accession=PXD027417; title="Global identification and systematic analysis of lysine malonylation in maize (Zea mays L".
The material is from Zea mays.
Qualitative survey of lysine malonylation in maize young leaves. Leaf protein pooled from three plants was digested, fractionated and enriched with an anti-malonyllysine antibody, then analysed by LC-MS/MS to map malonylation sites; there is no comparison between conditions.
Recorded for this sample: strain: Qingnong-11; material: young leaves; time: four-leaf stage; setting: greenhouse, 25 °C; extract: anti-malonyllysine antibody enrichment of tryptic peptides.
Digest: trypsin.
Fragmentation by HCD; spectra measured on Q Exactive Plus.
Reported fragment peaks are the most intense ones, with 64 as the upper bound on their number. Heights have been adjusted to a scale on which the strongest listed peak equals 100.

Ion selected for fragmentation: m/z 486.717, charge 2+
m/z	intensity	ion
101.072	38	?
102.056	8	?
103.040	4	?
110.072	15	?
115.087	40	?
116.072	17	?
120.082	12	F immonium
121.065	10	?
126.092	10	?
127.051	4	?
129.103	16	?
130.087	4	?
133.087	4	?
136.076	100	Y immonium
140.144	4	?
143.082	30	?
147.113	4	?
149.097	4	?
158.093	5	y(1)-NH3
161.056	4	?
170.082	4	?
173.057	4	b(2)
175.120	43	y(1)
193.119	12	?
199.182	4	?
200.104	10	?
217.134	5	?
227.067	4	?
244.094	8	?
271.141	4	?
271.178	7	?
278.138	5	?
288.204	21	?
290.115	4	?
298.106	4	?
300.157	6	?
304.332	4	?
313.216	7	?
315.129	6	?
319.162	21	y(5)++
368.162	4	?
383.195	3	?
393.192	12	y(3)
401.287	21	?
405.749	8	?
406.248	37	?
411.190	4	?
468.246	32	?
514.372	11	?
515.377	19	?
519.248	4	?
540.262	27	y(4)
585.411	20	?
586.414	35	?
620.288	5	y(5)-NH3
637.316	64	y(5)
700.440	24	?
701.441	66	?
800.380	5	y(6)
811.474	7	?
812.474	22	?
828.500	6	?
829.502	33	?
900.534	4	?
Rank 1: GDYPFSMR - firm, 99%
Theoretical neutral mass: 971.4171 Da; Intensity explained: 30%; Bonds covered: 5 of 7; Precursor neutral mass: 971.419 Da